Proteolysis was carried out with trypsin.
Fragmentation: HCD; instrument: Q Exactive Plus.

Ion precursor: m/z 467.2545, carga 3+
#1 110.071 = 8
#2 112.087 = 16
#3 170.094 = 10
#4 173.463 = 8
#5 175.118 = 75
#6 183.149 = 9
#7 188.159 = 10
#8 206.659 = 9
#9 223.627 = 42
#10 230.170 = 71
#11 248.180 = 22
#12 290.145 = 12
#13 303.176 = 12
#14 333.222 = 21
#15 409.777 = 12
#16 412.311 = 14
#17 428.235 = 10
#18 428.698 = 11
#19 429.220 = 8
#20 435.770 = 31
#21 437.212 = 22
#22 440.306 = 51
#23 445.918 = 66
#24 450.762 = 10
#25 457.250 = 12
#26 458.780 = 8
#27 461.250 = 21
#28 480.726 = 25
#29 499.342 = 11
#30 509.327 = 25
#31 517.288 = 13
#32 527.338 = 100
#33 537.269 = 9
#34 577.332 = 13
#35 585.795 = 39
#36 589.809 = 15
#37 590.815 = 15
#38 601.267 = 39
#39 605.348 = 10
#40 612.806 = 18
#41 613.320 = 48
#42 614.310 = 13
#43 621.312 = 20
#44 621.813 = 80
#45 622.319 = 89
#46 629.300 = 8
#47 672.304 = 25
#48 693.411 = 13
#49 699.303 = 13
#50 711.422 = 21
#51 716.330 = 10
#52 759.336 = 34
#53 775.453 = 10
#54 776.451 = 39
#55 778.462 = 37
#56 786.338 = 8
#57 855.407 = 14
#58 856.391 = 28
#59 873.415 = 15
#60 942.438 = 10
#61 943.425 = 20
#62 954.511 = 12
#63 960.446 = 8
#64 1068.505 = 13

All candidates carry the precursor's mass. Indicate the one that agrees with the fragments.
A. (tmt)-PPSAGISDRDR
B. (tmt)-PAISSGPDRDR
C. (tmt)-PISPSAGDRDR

Final answer: C, (tmt)-PISPSAGDRDR. Matched ions (b and y): 6 for A, 6 for B and 13 for C.

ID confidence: confident
Interpreted peaks: 112.087 is immonium R-NH3; 175.118 is y1; 223.627 is y3++; 230.170 is cleaved tag; 290.145 is y2; 412.311 is a2; 428.235 is y3-H2O; 428.698 is y8-NH3++; 429.220 is y3-NH3; 437.212 is y8++; 440.306 is b2; 461.250 is precursor-H2O+++; 480.726 is y9++; 499.342 is a3; 509.327 is b3-H2O; 527.338 is b3; 537.269 is y10++; 601.267 is y5-NH3; 613.320 is b10++; 672.304 is y6-NH3; 693.411 is b5-H2O; 711.422 is b5; 759.336 is y7-NH3; 855.407 is y8-H2O; 856.391 is y8-NH3; 873.415 is y8; 942.438 is y9-H2O; 943.425 is y9-NH3; 954.511 is b8; 960.446 is y9